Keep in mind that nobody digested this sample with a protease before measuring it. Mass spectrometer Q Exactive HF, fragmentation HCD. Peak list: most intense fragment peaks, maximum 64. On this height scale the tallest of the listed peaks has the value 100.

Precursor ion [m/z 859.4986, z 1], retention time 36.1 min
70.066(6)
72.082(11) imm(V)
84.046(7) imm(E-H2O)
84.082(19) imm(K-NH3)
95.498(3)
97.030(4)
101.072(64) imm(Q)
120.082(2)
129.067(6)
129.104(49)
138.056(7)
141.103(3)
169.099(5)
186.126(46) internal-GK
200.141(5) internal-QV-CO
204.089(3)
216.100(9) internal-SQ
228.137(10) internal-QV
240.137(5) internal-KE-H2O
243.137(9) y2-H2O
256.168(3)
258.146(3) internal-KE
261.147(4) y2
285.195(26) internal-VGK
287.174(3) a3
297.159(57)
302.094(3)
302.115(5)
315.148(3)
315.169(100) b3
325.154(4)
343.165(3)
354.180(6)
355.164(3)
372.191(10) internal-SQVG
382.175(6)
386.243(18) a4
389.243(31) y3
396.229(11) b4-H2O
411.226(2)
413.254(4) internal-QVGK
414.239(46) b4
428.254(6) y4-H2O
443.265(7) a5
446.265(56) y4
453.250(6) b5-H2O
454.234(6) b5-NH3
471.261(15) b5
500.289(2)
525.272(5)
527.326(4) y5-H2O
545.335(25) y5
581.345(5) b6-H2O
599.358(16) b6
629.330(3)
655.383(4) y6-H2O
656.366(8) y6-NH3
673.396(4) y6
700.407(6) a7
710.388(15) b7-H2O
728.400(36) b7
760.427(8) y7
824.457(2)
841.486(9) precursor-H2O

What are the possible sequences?
VSQVGKEL
Confidence: 99%

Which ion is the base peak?
Peak m/z 315.169 -> b3: the first 3 residues (VSQ), charge 1+.